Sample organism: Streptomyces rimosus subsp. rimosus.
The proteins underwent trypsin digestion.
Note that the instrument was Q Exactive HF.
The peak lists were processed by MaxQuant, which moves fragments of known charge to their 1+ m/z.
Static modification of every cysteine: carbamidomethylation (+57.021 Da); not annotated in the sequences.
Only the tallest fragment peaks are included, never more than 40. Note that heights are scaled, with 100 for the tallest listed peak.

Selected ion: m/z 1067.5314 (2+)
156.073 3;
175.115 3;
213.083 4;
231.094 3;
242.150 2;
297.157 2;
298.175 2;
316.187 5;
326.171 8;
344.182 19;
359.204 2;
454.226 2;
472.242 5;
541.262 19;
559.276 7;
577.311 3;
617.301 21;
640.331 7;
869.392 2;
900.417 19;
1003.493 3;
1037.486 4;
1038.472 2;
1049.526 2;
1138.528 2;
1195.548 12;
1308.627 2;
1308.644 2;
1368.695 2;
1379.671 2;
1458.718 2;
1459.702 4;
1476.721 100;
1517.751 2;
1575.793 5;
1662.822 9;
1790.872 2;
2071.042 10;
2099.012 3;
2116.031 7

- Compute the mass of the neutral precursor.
  Multiplying (m/z − 1.00728) by 2 gives a neutral mass of 2133.048 Da.

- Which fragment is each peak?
  - y1+ +R, 175.115
- y3+ +PS, 359.204
- y6+ +GSN, 617.301
- y9+ +PAD, 900.417
- y10+ +H, 1037.486
- y11+ +T, 1138.528
- y12+ +G, 1195.548
- y13+ +L, 1308.627
- y14+ +A, 1379.671
- y15+ +P, 1476.721
- y16+ +V, 1575.793
- y17+ +S, 1662.822
- y18+ +Q, 1790.872
- b2+ +[Acetyl]-ST, 231.094
- b3+ +L, 344.182
- b4+ +Q, 472.242
- b5+ +S, 559.276
- b15+, 1517.751
- y15-H2O+, 1458.718
- y15-NH3+, 1459.702
- b2-H2O+, 213.083
- b3-H2O+, 326.171
- b4-H2O+, 454.226
- b5-H2O+, 541.262
- b6-H2O+, 640.331
- a3+, 316.187
- internal LQ, 242.150
- internal PALGTH, 577.311

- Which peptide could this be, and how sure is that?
  1. [Acetyl]-STLQSVPALGTHPADGSNPSR	very high